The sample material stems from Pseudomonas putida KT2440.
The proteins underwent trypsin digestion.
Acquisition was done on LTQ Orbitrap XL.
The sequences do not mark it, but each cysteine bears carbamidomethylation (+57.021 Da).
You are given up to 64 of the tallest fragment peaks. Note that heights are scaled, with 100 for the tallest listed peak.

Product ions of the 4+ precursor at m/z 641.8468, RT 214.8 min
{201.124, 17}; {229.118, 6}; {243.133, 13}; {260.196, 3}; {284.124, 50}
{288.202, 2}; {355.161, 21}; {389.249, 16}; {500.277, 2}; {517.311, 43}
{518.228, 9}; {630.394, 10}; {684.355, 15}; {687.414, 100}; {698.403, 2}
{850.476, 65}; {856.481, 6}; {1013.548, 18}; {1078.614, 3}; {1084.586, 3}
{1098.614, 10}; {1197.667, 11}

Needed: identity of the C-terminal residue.
Arginine [R].

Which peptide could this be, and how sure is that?
1. VEKDLLGTLEVPADAYYGIQTLR (confidence 99%)

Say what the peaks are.
| m/z | ion |
|---|---|
| 687.414 | y6 |
| 850.476 | y7 |
| 284.124 | int PAD |
| 517.311 | y4 |
| 355.161 | int PADA |
| 1013.548 | y8 |
| 201.124 | a2 |
| 389.249 | y3 |
| 684.355 | y12^2 |
| 243.133 | int LE |
| 1197.667 | b11 |
| 1098.614 | b10 |
| 630.394 | y5 |
| 518.228 | int PADAY |
| 856.481 | b8 |
| 229.118 | b2 |
| 1084.586 | y9 |
| 288.202 | y2 |
| 500.277 | y4-NH3 |
| 698.403 | b6 |

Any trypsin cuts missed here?
Missed sites: 1, after K3.

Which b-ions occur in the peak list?
b2, b6, b8, b10 and b11.